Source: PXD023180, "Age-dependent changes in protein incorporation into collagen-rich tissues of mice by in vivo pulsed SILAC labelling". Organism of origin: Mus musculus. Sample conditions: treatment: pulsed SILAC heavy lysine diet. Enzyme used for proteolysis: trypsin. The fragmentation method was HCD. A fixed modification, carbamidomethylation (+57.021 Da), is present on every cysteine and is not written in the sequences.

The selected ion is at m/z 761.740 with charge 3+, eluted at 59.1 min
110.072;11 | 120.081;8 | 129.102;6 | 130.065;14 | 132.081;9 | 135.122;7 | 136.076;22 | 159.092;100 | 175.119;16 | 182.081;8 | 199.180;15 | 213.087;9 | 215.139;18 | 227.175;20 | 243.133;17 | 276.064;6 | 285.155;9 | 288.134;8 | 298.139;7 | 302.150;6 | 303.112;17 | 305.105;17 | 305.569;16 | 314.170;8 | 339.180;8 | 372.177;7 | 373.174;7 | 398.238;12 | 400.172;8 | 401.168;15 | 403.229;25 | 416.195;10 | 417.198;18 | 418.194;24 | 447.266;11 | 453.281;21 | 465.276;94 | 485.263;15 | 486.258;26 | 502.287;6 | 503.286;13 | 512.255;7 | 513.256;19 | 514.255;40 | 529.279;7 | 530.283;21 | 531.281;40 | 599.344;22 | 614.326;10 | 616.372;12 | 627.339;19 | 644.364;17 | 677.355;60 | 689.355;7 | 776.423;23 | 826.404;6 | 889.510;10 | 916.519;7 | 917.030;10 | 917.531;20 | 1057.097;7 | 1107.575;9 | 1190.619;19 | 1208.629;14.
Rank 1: LYSLHPDPIATWLVPDPSQK(+6)
Confidence: probable, 90%
Modifications: a heavy SILAC label on K20 | Bond coverage: 8 of 19 | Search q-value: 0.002 | Protein: Osteopontin (Spp1, P10923) | Protein positions: 31-50 | Taxon: Mus musculus | Precursor neutral mass: 2282.198 Da | Order not shown by the fragments: L1-H5, P6-D7, P8-A10, P15-D16, P17-K20
Annotated peaks:
110.072	imm. H
135.122	y1-H2O
136.076	imm. Y
159.092	imm. W
339.180	y6++
447.266	y4-H2O
465.276	y4
614.326	b5
677.355	y6
776.423	y7
826.404	b7
889.510	y8
1107.575	b10
1190.619	b11-H2O
1208.629	b11